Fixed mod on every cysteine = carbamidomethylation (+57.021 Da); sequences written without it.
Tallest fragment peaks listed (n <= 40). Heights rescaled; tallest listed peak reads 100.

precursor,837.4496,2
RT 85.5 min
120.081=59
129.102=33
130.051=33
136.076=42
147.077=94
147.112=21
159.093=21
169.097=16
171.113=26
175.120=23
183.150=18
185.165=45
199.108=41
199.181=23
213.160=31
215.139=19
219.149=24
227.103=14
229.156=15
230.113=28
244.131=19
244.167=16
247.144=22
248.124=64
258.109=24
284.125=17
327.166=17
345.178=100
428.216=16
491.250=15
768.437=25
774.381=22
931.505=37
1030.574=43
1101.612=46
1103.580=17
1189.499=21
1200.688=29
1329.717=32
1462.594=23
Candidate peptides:
- LLGAYLHYVAVEPTQ (confident, 98%)
PTMs: none; Elemental formula: C79H120N18O22; Precursor error: +1.3 ppm; Cleavages seen: 8 of 14; Observed mass: 1672.885 Da; Order not shown by the fragments: L1-H7
Identified fragments: {"y1": 147.077, "y2": 248.124, "y3": 345.178, "b7": 768.437, "b8": 931.505, "b9": 1030.574, "b10": 1101.612, "b11": 1200.688, "b12": 1329.717, "y1-NH3": 130.051, "y2-H2O": 230.113, "y3-H2O": 327.166, "a2": 199.181, "int LG": 171.113, "int PT": 199.108, "int EP": 227.103, "imm. Y": 136.076}

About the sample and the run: The specimen is from Sporothrix sp. EVs lyophilized, bead-lysed in 8 M urea, reduced (DTT), alkylated (iodoacetamide), trypsin-digested, stage-tip desalted; nanoLC C18 90-min gradient on Orbitrap Exploris 480, DDA with HCD. Digest: trypsin. Spectra were acquired by HCD fragmentation; the instrument was Orbitrap Exploris 480.